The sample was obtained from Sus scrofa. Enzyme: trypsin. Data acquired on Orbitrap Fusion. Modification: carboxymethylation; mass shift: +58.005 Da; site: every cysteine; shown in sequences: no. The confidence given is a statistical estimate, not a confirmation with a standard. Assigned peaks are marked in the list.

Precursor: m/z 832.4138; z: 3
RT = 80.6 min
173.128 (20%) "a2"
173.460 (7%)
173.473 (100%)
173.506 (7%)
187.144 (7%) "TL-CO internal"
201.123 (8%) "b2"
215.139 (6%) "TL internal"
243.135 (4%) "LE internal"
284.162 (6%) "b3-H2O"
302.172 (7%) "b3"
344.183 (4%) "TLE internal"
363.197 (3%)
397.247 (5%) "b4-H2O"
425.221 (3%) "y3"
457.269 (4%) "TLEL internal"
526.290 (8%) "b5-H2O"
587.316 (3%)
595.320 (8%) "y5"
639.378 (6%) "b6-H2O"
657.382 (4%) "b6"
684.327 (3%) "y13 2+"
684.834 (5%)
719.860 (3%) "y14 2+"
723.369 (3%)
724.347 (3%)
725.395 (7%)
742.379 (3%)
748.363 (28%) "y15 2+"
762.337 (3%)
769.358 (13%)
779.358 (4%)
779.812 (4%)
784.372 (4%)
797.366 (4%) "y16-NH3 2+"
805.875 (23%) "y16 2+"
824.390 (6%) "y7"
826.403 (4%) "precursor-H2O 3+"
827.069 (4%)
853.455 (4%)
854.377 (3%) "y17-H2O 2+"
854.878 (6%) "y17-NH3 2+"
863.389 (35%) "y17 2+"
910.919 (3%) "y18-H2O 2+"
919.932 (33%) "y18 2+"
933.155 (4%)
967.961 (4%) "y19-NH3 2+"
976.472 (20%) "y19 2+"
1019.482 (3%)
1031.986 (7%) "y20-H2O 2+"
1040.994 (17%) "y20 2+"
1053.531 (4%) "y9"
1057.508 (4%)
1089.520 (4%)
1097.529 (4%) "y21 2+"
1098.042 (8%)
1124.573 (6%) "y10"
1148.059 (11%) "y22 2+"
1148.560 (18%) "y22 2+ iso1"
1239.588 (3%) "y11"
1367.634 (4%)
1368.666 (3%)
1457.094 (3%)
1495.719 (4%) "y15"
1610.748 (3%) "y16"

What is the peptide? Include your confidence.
{"TVTLELLDN[Deamidated]GAGADATKNDGIYSR": "99%"}

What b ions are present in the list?
b2, b3 and b6.

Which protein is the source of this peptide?
Calcium-activated chloride channel regulator 1 (CLCA1, Q9TUB5), residues 639 to 662 (not unique: other genes encoding it, 27).